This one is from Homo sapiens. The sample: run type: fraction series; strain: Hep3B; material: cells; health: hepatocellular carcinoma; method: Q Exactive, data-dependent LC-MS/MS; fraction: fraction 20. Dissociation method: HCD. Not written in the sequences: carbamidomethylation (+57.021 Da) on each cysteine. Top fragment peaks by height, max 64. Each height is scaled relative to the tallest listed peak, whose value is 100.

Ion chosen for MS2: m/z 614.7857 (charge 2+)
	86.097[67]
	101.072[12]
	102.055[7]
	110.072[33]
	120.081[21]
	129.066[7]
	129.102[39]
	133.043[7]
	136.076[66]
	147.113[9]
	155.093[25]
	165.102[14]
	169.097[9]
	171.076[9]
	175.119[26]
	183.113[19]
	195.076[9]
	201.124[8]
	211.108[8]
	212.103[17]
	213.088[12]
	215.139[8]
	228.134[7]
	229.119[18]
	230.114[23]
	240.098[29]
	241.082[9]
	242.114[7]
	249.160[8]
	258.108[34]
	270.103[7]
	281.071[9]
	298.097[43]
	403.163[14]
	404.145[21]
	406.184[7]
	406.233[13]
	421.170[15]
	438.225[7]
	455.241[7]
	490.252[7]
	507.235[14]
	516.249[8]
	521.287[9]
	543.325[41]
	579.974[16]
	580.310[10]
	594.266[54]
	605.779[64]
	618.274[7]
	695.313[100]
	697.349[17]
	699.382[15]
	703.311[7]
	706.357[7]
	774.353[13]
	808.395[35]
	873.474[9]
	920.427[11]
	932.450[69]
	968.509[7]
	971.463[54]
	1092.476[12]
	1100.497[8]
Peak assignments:
* 86.10 = imm(L/I)
* 101.07 = a1
* 102.06 = imm(E)
* 133.04 = imm(C(cam))
* 136.08 = imm(Y)
* 175.12 = y1
* 215.14 = LT internal
* 230.11 = a2
* 240.10 = b2-H2O
* 241.08 = b2-NH3
* 258.11 = b2
* 403.16 = b3-H2O
* 404.15 = b3-NH3
* 406.18 = y3
* 421.17 = b3
* 507.24 = y4
* 516.25 = b4-H2O
* 594.27 = y5
* 605.78 = prec-H2O++
* 618.27 = b5-NH3
* 695.31 = y6
* 808.40 = y7
* 971.46 = y8
* 1100.50 = y9
Putative peptide: QEYLTSTACR
Certainty: 0.99
Mods: only the fixed ones
Formula: C50H81N15O19S
Theoretical neutral mass: 1227.5554 Da
Precursor neutral mass: 1227.557 Da